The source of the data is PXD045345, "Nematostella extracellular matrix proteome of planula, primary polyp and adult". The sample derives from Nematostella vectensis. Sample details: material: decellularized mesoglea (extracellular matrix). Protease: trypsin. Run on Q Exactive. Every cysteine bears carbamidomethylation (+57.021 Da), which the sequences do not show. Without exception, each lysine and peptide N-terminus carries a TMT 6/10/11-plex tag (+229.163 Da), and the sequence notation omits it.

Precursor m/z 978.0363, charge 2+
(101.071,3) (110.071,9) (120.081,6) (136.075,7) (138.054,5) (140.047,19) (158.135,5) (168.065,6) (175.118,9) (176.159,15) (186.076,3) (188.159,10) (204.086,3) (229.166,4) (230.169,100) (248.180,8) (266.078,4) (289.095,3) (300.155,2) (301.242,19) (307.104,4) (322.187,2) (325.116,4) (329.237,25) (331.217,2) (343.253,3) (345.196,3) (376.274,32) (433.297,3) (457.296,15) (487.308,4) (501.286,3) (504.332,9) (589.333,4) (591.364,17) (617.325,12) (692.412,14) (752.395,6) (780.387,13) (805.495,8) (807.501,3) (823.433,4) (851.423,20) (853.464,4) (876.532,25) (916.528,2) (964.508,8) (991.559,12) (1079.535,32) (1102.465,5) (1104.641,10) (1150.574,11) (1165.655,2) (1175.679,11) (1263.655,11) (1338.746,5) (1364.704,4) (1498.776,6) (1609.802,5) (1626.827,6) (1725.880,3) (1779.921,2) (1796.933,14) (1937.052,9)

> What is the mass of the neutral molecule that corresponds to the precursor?
That works out to 1954.058 Da: (m/z − 1.00728) × 2.

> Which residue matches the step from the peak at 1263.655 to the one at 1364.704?
The residue matching the gap of 101.049 is threonine (T), residue mass 101.048.

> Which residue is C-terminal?
Residue: lysine (K).

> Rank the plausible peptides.
VQCYALDALTSQK
Probability correct: 99%

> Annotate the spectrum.
y1 376.274 | y2 504.332 | y3 591.364 | y4 692.412 | y5 805.495 | y6 876.532 | y7 991.559 | y8 1104.641 | y9 1175.679 | y10 1338.746 | y11 1498.776 | y12 1626.827 | b1 329.237 | b2 457.296 | b3 617.325 | b4 780.387 | b5 851.423 | b6 964.508 | b7 1079.535 | b8 1150.574 | b9 1263.655 | b10 1364.704 | y2-NH3 487.308 | y12-NH3 1609.802 | a1 301.242 | a3 589.333 | a4 752.395 | a5 823.433 | internal-QC 289.095 | internal-ALD 300.155 | immonium Q 101.071 | immonium Y 136.075 | cleaved tag 230.169

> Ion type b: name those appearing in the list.
b1, b2, b3, b4, b5, b6, b7, b8, b9 and b10.